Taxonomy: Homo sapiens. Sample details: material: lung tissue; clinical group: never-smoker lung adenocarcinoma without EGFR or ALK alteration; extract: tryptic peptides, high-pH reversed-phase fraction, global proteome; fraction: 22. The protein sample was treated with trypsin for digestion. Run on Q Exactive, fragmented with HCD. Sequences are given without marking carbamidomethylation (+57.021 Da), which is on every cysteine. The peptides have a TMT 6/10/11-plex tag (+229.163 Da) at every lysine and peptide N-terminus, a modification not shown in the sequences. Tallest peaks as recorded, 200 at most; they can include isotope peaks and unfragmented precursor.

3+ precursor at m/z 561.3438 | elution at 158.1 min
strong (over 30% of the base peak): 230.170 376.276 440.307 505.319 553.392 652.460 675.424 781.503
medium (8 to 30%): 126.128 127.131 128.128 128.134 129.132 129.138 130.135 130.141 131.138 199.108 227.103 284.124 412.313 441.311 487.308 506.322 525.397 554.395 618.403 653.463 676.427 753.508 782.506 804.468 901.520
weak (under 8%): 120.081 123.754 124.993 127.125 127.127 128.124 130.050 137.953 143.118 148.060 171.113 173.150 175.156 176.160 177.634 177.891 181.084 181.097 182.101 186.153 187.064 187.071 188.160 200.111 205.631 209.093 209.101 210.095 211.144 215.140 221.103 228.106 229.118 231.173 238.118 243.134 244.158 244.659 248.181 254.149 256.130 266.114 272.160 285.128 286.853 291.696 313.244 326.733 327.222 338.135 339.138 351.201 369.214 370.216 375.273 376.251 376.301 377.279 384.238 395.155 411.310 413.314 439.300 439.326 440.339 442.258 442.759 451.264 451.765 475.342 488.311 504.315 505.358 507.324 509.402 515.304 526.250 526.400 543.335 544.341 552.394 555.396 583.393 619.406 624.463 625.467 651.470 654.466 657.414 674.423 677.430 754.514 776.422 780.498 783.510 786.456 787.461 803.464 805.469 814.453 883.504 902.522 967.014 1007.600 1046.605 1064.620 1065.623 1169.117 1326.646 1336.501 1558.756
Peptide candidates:
1. PLLVEPEGLEK (near certain)
Elemental formula: C72[13C]8H134N14[15N]2O22 | Theoretical neutral mass: 1681.0068 Da | Precursor mass error: +1.7 ppm | Matched intensity: 94% | Cleavages seen: 10 of 10 | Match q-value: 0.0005 | Neutral mass: 1681.010 Da
Matched peaks: 553.392 (b3), 505.319 (y2), 440.307 (b2), 781.503 (b5), 652.460 (b4), 376.276 (y1), 675.424 (y4), 230.170 (cleaved tag), 554.395 (b3 isotope), 130.135 (reporter ion), 782.506 (b5 isotope), 199.108 (int. EP-CO), 227.103 (int. EP), 653.463 (b4 isotope), 128.128 (reporter ion), 804.468 (y5), 284.124 (int. PEG), 412.313 (a2), 126.128 (reporter ion), 441.311 (b2 isotope), 506.322 (y2 isotope), 525.397 (a3), 130.141 (reporter ion), 676.427 (y4 isotope), 127.131 (reporter ion), 901.520 (y6), 129.132 (reporter ion), 487.308 (y2-H2O), 131.138 (reporter ion), 128.134 (reporter ion), 618.403 (y3), 753.508 (a5), 129.138 (reporter ion), 377.279 (y1 isotope), 786.456 (y5-H2O), 143.118 (int. GL-CO), 624.463 (a4), 805.469 (y5 isotope), 451.264 (y6^2+), 526.400 (a3 isotope), 754.514 (a5 isotope), 902.522 (y6 isotope), 209.093 (int. EP-H2O), 187.071 (int. EG), 1064.620 (b8), 555.396 (b3 2nd isotope), 783.510 (b5 2nd isotope), 1065.623 (b8 isotope), 1007.600 (b7), 787.461 (y5-H2O isotope), 619.406 (y3 isotope), 244.158 (y2-H2O^2+), 677.430 (y4 2nd isotope), 488.311 (y2-H2O isotope), 413.314 (a2 isotope), 231.173 (cleaved tag isotope), 171.113 (int. GL), 625.467 (a4 isotope), 507.324 (y2 2nd isotope), 442.258 (y6-H2O^2+), 654.466 (b4 2nd isotope), 285.128 (int. PEG isotope), 451.765 (y6^2+ isotope), 327.222 (b1), 228.106 (int. EP isotope), 229.118 (int. VE), 657.414 (y4-H2O), 200.111 (int. EP-CO isotope), 243.134 (int. LE), 1046.605 (b8-H2O), 215.140 (int. LE-CO), 266.114 (int. PEG-H2O), 442.759 (y6-H2O^2+ isotope), 526.250 (int. PEGLE), 883.504 (y6-H2O), 128.124 (reporter ion), 127.127 (reporter ion), 244.659 (y2-H2O^2+ isotope), 210.095 (int. EP-H2O isotope), 127.125 (reporter ion)